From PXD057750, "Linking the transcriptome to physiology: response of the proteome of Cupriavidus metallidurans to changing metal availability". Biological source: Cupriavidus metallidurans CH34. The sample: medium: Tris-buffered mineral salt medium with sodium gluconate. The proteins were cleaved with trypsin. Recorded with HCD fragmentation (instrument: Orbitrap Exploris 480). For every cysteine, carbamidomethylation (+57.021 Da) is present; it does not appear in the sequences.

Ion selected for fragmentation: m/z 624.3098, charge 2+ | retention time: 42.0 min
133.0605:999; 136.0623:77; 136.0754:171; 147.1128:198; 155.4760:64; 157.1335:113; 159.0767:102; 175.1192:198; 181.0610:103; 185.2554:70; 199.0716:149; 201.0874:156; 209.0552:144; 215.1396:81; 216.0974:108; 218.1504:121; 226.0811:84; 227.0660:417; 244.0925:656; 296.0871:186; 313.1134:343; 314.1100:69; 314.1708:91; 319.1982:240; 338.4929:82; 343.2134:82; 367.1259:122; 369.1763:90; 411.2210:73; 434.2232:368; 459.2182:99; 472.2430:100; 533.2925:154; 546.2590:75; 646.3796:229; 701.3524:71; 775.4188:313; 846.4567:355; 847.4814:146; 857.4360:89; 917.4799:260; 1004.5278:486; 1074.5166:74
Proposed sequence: DQSAAEIVDTAK
Probability correct: 99%
Mods: none | Formula: C51H86N14O22 | Precursor error: +0.8 ppm | Cleavages seen: 9 of 11 | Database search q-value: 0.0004 | Protein match: Small ribosomal subunit protein uS10 (rpsJ, Q1LI31) | Protein positions: 19-30 | Species: Cupriavidus metallidurans | Measured neutral mass: 1246.605 Da | Termini: one end was not made by the enzyme
Identified fragments: y1 147.1128 | int. SA 159.0767 | int. AE 201.0874 | a2 216.0974 | y2 218.1504 | b2-H2O 226.0811 | b2-NH3 227.0660 | b2 244.0925 | b3-H2O 313.1134 | int. AEI 314.1708 | y3 319.1982 | y4 434.2232 | y5 533.2925 | y6 646.3796 | y7 775.4188 | y8 846.4567 | y10 1004.5278